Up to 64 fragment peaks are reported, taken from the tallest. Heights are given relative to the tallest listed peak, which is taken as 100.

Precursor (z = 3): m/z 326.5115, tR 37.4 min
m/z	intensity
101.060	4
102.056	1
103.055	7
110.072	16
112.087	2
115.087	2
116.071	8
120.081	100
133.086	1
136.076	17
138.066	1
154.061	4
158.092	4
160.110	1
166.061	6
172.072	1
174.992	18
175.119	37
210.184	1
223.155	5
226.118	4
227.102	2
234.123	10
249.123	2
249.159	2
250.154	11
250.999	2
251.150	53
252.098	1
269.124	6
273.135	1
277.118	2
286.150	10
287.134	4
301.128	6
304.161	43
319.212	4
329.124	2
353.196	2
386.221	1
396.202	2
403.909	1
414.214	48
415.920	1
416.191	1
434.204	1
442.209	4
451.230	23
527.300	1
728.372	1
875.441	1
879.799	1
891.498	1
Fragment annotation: 175.12 y1 +R, 304.16 y2 +E, 451.23 y3 +F, 226.12 y3 2+, 251.15 b2 +LH, 414.21 b3 +Y, 527.30 b4 +L, 158.09 y1-NH3, 286.15 y2-H2O, 287.13 y2-NH3, 434.20 y3-NH3, 396.20 b3-H2O, 223.16 a2, 386.22 a3, 249.12 int FE-CO, 273.14 int HY-CO, 277.12 int FE, 301.13 int HY, 102.06 immonium E, 110.07 immonium H, 112.09 immonium R-NH3, 120.08 immonium F, 136.08 immonium Y
Matches:
- LHYLFER [0.90]
Mods: none | Error: -0.4 ppm | Explained intensity: 78% | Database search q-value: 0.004 | Order not shown by the fragments: L1-H2

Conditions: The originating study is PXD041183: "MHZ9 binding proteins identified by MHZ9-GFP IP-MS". The sample was obtained from Oryza sativa. The study identifies proteins that bind the rice protein MHZ9 by immunoprecipitation and mass spectrometry. Ethylene-treated etiolated seedlings expressing GFP-MHZ9 were to be compared with wild-type seedlings as negative control. Sample details: material: etiolated seedlings; treatment: ethylene; dose: 10 μL/L; time: 8 h ethylene, 2-day-old seedlings; extract: GFP-Trap immunoprecipitation. Protease: trypsin. MS/MS acquired on Q Exactive.